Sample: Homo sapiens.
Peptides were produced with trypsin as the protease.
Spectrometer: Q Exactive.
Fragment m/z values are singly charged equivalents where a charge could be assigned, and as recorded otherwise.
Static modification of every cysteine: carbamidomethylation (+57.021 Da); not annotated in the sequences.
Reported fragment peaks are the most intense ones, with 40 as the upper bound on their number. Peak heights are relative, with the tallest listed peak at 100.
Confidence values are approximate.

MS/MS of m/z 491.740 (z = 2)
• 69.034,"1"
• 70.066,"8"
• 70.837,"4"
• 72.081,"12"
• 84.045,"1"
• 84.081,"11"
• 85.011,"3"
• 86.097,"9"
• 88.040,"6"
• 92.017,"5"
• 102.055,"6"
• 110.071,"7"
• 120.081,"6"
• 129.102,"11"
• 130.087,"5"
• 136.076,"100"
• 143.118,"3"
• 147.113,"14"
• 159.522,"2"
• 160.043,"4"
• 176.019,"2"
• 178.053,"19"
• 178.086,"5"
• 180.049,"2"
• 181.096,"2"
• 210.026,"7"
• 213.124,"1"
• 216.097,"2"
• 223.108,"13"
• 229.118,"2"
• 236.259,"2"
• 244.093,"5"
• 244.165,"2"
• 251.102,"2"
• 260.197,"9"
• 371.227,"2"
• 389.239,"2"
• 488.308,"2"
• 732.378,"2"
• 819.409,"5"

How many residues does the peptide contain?
A total of 8 residues.

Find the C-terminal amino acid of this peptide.
Lysine [K].

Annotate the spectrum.
136.08,Y immonium
147.11,y1
223.11,a2
72.08,V immonium
129.10,y1-H2O
84.08,K-NH3 immonium
260.20,y2
86.10,L/I immonium
88.04,D immonium
102.06,E immonium
130.09,y1-NH3
819.41,y7
251.10,b2
371.23,y3-H2O
229.12,int. EV
732.38,y6
389.24,y3
488.31,y4
84.05,E-H2O immonium

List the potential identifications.
YSDEVELK - confident